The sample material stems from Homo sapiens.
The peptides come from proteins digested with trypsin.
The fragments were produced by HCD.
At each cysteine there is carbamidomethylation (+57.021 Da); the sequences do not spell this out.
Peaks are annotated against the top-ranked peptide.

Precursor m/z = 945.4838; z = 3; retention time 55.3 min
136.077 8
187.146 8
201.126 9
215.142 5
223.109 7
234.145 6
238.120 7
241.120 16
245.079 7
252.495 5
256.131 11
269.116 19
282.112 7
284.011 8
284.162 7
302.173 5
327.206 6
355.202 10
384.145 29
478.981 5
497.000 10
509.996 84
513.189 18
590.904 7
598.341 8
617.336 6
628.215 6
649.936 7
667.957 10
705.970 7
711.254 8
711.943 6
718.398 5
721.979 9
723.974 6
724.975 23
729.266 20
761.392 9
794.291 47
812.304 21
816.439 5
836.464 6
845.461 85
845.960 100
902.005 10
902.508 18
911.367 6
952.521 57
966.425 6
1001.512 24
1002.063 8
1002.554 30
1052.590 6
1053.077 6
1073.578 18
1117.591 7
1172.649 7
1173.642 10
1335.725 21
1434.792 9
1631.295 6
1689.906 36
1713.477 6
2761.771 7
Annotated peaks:
ion	m/z
y2	234.145
y5	598.341
y6	761.392
y8	1002.554
y9	1073.578
y10	1172.649
y11	1335.725
y12	1434.792
y15	1689.906
y15²⁺	845.461
y16²⁺	902.005
y17²⁺	952.521
y18²⁺	1002.063
y19²⁺	1052.590
y15-H2O²⁺	836.464
int. PSA-H2O	238.120
int. PSA	256.131
int. TTV-H2O	284.162
int. TTV	302.173
int. PSAV	355.202
int. PSAVYV	617.336
imm(Y)	136.077
y15²⁺ iso1	845.960
y16²⁺ iso1	902.508
Candidate: [+42.0106]-EVDEDTTVTIPSAVYVAQLYHQVSK
Reliability: 0.99
Chemical formula: C126H196N30O44
Calculated monoisotopic mass: 2833.4022 Da
Precursor error: +9.7 ppm
Share of listed intensity explained: 49%
Bond coverage: 13 of 24
Organism: Homo sapiens
Neutral mass: 2833.430 Da